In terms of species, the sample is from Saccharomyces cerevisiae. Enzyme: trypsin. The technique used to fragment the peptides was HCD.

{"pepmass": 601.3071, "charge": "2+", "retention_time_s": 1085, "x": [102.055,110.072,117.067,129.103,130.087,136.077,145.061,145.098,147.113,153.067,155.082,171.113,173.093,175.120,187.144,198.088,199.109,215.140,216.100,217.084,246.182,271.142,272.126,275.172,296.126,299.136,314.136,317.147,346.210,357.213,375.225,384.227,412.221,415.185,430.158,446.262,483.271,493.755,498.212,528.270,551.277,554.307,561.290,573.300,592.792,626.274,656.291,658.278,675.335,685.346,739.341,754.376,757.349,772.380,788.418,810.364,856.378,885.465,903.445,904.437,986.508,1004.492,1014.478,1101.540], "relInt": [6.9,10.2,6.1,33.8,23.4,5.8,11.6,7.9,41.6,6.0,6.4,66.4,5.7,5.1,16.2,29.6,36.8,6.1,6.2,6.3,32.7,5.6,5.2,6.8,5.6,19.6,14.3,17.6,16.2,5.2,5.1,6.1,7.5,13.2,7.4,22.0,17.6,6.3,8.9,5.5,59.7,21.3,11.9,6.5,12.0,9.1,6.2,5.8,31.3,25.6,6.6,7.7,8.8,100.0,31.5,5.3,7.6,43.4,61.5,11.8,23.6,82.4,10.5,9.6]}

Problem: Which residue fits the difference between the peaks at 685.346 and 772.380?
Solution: The spacing comes out at 87.034. That corresponds to serine (S), residue mass 87.032.

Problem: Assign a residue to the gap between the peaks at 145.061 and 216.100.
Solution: Between the peaks lies a gap of 71.039, matching alanine (A), for which the residue mass is 71.037.

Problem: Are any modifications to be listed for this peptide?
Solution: No modifications to list.

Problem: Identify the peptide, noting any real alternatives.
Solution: GSATLSMAHAGAK (almost certain)

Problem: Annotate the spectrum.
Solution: 772.38 y8+; 885.47 y9+; 147.11 y1+; 129.10 y1-H2O+; 198.09 b3-H2O+; 685.35 y7+; 986.51 y10+; 130.09 y1-NH3+; 554.31 y6+; 299.14 b4-H2O+; 483.27 y5+; 317.15 b4+; 346.21 y4+; 592.79 precursor-NH3++; 145.06 b2+; 110.07 H immonium; 754.38 y8-H2O+; 412.22 b5-H2O+; 275.17 y3+; 493.76 y10++; 216.10 b3+; 117.07 a2+

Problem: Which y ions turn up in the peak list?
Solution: y1, y3, y4, y5, y6, y7, y8, y9 and y10.

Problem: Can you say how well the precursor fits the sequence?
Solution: The theoretical m/z is 601.3033, which gives an error of +6.3 ppm.

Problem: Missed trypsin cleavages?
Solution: None were missed.